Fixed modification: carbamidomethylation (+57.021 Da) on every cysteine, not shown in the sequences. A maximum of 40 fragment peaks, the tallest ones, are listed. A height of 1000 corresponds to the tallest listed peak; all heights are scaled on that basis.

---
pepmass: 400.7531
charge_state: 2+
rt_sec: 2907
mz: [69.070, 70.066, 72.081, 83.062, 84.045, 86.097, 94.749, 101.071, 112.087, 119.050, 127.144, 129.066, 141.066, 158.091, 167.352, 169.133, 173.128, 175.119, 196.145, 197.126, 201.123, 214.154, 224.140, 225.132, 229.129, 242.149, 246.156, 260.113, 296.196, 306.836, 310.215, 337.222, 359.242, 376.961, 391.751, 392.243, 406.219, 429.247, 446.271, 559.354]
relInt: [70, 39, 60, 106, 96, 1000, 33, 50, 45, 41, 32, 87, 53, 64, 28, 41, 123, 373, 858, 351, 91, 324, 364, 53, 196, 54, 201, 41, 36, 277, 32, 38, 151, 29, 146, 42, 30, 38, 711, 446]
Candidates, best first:
#1 QLISIAR	50%
#2 QLLSIAR	50%
Peak labels (best match): 175.119 is y1; 246.156 is y2; 359.242 is y3; 446.271 is y4; 559.354 is y5; 242.149 is b2; 158.091 is y1-NH3; 229.129 is y2-NH3; 429.247 is y4-NH3; 224.140 is b2-H2O; 337.222 is b3-H2O; 101.071 is a1; 214.154 is a2; 391.751 is p-H2O^2+; 392.243 is p-NH3^2+; 173.128 is internal IS-CO; 201.123 is internal IS; 84.045 is Imm-Q-NH3; 86.097 is Imm-L/I; 112.087 is Imm-R-NH3

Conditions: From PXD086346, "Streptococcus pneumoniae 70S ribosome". The sample was obtained from Streptococcus pneumoniae TIGR4. Sample conditions: strain: TIGR4; material: purified 70S ribosome; genotype: wild type; extract: in-gel trypsin digest, three gel slices. Digestion was done with trypsin. Instrument of acquisition: Q Exactive HF.